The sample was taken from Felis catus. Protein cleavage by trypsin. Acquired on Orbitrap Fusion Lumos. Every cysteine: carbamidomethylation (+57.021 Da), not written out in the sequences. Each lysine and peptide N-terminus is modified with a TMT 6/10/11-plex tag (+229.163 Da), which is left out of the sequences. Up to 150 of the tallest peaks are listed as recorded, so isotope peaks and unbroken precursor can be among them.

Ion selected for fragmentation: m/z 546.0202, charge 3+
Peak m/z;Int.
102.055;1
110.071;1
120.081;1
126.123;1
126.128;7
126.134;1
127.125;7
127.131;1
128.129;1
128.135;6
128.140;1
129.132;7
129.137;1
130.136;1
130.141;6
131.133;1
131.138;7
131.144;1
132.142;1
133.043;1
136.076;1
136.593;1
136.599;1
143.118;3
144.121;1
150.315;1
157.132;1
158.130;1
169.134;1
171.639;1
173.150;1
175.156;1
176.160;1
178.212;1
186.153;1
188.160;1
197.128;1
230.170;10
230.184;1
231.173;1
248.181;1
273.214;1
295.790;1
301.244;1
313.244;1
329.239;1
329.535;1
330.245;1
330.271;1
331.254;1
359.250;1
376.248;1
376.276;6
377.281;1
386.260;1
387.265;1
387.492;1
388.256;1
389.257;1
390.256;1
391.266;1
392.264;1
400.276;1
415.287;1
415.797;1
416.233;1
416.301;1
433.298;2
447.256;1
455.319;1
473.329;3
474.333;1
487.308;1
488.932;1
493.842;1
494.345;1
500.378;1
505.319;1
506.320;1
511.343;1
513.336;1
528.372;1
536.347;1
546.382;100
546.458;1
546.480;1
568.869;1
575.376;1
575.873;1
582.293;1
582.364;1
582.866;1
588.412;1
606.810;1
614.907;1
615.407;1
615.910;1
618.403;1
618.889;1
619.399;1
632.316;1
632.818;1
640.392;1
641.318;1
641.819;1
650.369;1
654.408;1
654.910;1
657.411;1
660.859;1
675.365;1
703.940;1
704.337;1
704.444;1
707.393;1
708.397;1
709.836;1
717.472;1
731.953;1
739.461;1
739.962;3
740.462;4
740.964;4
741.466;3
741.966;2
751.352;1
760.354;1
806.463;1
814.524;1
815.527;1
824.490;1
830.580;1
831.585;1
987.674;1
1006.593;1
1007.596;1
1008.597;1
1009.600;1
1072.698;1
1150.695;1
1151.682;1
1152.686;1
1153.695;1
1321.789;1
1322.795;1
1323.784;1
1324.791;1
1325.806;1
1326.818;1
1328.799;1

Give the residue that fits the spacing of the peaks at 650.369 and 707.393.
The gap equals 57.024 and corresponds to glycine (G), which has a residue mass of 57.021.

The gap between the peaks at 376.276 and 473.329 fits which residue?
The gap amounts to 97.053; the matching residue is proline (P) at residue mass 97.053.

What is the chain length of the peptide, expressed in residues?
The peptide has 9 residues.

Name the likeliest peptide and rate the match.
VASYGVKPK
Certainty: 99%

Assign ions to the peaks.
376.28 y1, 473.33 y2, 830.58 y3, 415.80 y3^2, 493.84 y5^2, 575.38 y6^2, 618.89 y7^2, 654.41 y8^2, 329.24 b1, 400.28 b2, 487.31 b3, 650.37 b4, 707.39 b5, 806.46 b6, 582.36 b7^2, 359.25 y1-NH3, 455.32 y2-H2O, 301.24 a1, 136.08 imm Y, 230.17 cleaved tag, 126.12 reporter, 126.13 reporter, 126.13 reporter, 127.13 reporter, 127.13 reporter, 128.13 reporter, 128.14 reporter, 128.14 reporter, 129.13 reporter, 129.14 reporter, 130.14 reporter, 130.14 reporter, 131.13 reporter, 131.14 reporter, 131.14 reporter, 132.14 reporter+i, 231.17 cleaved tag+i, 330.25 b1+i, 377.28 y1+i, 416.30 y3^2+i, 474.33 y2+i, 494.35 y5^2+i, 575.87 y6^2+i, 582.87 b7^2+i, 654.91 y8^2+i, 708.40 b5+i, 831.59 y3+i

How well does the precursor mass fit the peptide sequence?
Using the theoretical m/z of 546.0182, one obtains an error of +3.6 ppm.

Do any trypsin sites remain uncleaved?
It has none.

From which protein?
Complement factor B (CFB, A0ABI7YSR0), residues 300 to 308.

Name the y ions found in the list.
y1, y2, y3, y5, y6, y7 and y8.